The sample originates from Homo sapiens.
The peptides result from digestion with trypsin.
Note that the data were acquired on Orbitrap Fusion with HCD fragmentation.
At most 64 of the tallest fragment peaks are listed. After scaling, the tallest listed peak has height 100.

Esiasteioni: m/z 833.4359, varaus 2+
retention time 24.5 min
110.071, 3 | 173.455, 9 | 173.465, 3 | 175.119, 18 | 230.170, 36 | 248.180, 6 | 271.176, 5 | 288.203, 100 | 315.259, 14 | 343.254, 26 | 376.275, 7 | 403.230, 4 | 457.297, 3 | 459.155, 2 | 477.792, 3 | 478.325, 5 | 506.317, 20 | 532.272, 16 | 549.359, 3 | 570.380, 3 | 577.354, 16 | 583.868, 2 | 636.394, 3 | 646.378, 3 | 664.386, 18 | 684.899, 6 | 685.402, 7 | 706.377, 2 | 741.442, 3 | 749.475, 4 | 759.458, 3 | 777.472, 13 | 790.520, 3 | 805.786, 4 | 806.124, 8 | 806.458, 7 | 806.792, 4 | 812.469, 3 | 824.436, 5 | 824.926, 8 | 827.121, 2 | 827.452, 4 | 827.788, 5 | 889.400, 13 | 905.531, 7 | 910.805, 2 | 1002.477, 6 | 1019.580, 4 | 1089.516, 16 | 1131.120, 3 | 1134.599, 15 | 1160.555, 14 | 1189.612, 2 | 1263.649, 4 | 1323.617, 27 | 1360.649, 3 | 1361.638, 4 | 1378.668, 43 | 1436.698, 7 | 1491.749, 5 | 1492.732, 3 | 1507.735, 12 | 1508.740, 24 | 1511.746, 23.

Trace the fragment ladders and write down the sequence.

The neutral mass of the precursor (m/z 833.4359, 2+) is 1664.857 Da.

y series | from C-terminus | start H2O + H+ (19.018):
y1 175.119: +156.101 = R
y2 288.203: +113.084 = L/I
y3 403.230: +115.027 = D
y4 532.272: +129.042 = E
y? 889.400: +357.128 = a gap that this step does not resolve
y? 1002.477: +113.077 = L/I
y? 1089.516: +87.039 = S
y? 1160.555: +71.039 = A
y? 1323.617: +163.062 = Y
From: last y ion; to: whole peptide (MH+); difference: 342.25 = L/I with the terminal +229.16

b-ion ladder, read starting at the N-terminus, from a single proton (1.007):
b1 343.254: +342.247 = L/I with the terminal +229.16
b2 506.317: +163.063 = Y
b3 577.354: +71.037 = A
b4 664.386: +87.032 = S
b5 777.472: +113.086 = L/I
b? 905.531: +128.059 = tentatively Q, or A + G, order unknown
b? 1019.580: +114.049 = N
b? 1134.599: +115.019 = D
b? 1263.649: +129.050 = E
b? 1378.668: +115.019 = D
b? 1491.749: +113.081 = L/I
Delta (MH+ - H2O - last b): 156.10 = R

These singly charged ions give only part of the sequence: [TMT6plex]-LYASL(128.059 Da)NDEDLR. L = Leu or Ile.

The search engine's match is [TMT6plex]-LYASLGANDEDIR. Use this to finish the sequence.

- GA: calculated 128.059, observed 128.059
Total: 1664.857 Da calculated, 1664.857 Da from the precursor.

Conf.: confident
Marked peaks: y1 (175.119), whole tag (230.170), y2-NH3 (271.176), y2 (288.203), a1 (315.259), b1 (343.254), y3 (403.230), a2 (478.325), b2 (506.317), y4 (532.272), a3 (549.359), b3 (577.354), a4 (636.394), b4-H2O (646.378), b4 (664.386), a5 (749.475), b5-H2O (759.458), b5 (777.472), precursor-H2O++ (824.436), precursor-NH3++ (824.926), y8 (889.400), b7 (905.531), y9 (1002.477), b8 (1019.580), y10 (1089.516), b9 (1134.599), y11 (1160.555), b10 (1263.649), y12 (1323.617), b11-H2O (1360.649), b11-NH3 (1361.638), b11 (1378.668), b12 (1491.749)